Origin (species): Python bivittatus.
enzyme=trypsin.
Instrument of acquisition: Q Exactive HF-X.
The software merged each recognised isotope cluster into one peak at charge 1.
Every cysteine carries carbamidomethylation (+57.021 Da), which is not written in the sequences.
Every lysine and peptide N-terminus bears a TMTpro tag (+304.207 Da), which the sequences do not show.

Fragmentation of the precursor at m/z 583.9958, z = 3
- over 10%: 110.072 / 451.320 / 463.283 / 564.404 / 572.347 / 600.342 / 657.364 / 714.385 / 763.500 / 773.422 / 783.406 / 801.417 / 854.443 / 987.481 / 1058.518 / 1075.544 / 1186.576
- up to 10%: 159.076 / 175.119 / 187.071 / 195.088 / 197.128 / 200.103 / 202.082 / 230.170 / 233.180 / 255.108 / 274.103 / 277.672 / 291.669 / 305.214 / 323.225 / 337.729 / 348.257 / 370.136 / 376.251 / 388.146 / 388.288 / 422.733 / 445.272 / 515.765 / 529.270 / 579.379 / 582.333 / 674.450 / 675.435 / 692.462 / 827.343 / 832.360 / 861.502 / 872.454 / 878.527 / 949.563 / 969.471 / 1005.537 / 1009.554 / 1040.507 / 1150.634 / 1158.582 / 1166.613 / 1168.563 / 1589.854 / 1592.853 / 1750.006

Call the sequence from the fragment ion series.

Precursor record: m/z 583.9958 | charge 3+ | neutral mass 1748.966 Da.

y series, C-terminal end first, starting from the mass of water plus a proton (19.018):
y1 451.320: +432.302 = K(+304.21)
y2 564.404: +113.084 = L/I
y3 692.462: +128.058 = Q
y4 763.500: +71.038 = A
y5 878.527: +115.027 = D
y6 949.563: +71.036 = A
y ion 1150.634: +201.071 = a gap consistent with N + S
From: last y ion; to: whole peptide (MH+); difference: 599.34 = residues not identified by this step

b series, reading in from the N-terminus, initial value a proton (1.007):
b1 376.251: +375.244 = A with the terminal +304.21
b2 463.283: +87.032 = S
b3 600.342: +137.059 = H
b4 657.364: +57.022 = G
b5 714.385: +57.021 = G
b6 801.417: +87.032 = S
b7 872.454: +71.037 = A
b8 987.481: +115.027 = D
b9 1058.518: +71.037 = A
b10 1186.576: +128.058 = Q
Whole peptide (MH+, less water) minus the last b ion: 545.39 = a gap consistent with K(+304.21) + L/I

We match the spectrum to ASHGGSADAQLK, calculated mass 1748.967 Da. These steps cannot tell L from I.

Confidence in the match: firm
Identified fragments: [(451.320, "y1 +K"), (564.404, "y2 +L"), (692.462, "y3 +Q"), (763.500, "y4 +A"), (878.527, "y5 +D"), (949.563, "y6 +A"), (1150.634, "y9 +GGS"), (376.251, "b1 +A"), (463.283, "b2 +S"), (600.342, "b3 +H"), (657.364, "b4 +G"), (714.385, "b5 +G"), (801.417, "b6 +S"), (872.454, "b7 +A"), (987.481, "b8 +D"), (1058.518, "b9 +A"), (1186.576, "b10 +Q"), (674.450, "y3-H2O"), (675.435, "y3-NH3"), (861.502, "y5-NH3"), (445.272, "b2-H2O"), (582.333, "b3-H2O"), (291.669, "b3-H2O^2"), (783.406, "b6-H2O"), (854.443, "b7-H2O"), (969.471, "b8-H2O"), (1040.507, "b9-H2O"), (1168.563, "b10-H2O"), (348.257, "a1"), (572.347, "a3"), (773.422, "a6"), (1158.582, "a10"), (159.076, "internal SA"), (187.071, "internal AD"), (195.088, "internal HG"), (200.103, "internal AQ"), (202.082, "internal GGS"), (274.103, "internal SAD"), (110.072, "immonium H"), (305.214, "whole tag")]